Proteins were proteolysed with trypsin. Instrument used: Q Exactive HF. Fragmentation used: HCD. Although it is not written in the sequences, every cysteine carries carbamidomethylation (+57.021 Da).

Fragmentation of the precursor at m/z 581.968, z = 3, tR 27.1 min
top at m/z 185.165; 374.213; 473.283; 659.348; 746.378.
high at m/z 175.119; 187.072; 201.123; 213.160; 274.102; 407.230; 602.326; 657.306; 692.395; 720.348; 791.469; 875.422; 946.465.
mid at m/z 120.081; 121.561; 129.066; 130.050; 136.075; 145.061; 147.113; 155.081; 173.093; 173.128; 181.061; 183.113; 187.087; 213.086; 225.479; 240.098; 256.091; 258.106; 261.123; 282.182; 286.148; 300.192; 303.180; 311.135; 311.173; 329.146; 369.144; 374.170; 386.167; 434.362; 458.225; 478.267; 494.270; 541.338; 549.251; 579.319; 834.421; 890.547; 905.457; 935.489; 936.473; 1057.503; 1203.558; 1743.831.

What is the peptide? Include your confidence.
LVSLQEQAESGEVAQR 0.99

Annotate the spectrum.
145.061 [int. SG] | 173.128 [int. SL-CO] | 175.119 [y1] | 183.113 [int. SL-H2O] | 185.165 [a2] | 187.072 [int. GE] | 201.123 [int. SL] | 213.160 [b2] | 240.098 [int. QE-H2O] | 256.091 [int. ESG-H2O] | 258.106 [int. QE] | 274.102 [int. ESG] | 282.182 [b3-H2O] | 286.148 [y2-NH3] | 300.192 [b3] | 303.180 [y2] | 311.135 [int. EQA-H2O] | 329.146 [int. EQA] | 374.213 [y3] | 386.167 [int. QEQ] | 458.225 [int. SLQE] | 473.283 [y4] | 541.338 [b5] | 602.326 [y5] | 657.306 [y12-H2O 2+] | 659.348 [y6] | 746.378 [y7] | 875.422 [y8] | 946.465 [y9] | 1057.503 [y10-NH3] | 1203.558 [y11]

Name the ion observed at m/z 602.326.
The peak at m/z 602.326 is assigned to y5, which represents the last 5 residues (EVAQR), charge 1+.